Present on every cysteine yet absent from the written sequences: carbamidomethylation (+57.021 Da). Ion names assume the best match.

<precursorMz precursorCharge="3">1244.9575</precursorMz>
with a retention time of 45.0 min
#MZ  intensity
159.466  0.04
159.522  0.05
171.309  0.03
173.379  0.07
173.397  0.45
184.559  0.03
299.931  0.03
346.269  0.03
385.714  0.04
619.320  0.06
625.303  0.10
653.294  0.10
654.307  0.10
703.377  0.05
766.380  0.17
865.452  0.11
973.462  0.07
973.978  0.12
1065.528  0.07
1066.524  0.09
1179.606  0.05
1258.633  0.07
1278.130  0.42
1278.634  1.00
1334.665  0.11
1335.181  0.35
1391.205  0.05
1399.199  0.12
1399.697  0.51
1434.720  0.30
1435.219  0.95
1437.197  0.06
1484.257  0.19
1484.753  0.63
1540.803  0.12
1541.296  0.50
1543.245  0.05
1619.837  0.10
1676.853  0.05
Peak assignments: y5 619.320; a6 625.303; b6 653.294; b7 766.380; b8 865.452; y16++ 973.462; b10 1065.528; y18++ 1066.524; y23++ 1278.130; y23++ isotope 1278.634; y24++ 1334.665; y25++ 1399.199; y26++ 1434.720; y26++ isotope 1435.219; y27++ 1484.257; b28-NH3++ 1484.753; y28++ 1540.803
Matches:
  AYFDGVLVAEIPAAALADEAPLYDRPQQEPAEFR (highly likely)
Mods: none | Formula: C170H254N42O53 | Calculated monoisotopic mass: 3731.8471 Da | Error: +0.9 ppm | Share of listed intensity explained: 62% | Taxon: Ferrimicrobium acidiphilum | Order not shown by the fragments: A1-V6, P12-L16, A17-D18, E19-E29, P30-R34

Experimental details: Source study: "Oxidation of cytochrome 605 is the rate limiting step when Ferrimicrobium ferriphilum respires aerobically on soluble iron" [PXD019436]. In terms of species, the sample is from Ferrimicrobium acidiphilum DSM 19497. Sample details: run type: fraction series; strain: DSM 19497; material: cells; fraction: basic reverse phase fraction 11. Digestion enzyme: trypsin. Instrument used: Orbitrap Fusion. Fragmentation used: HCD.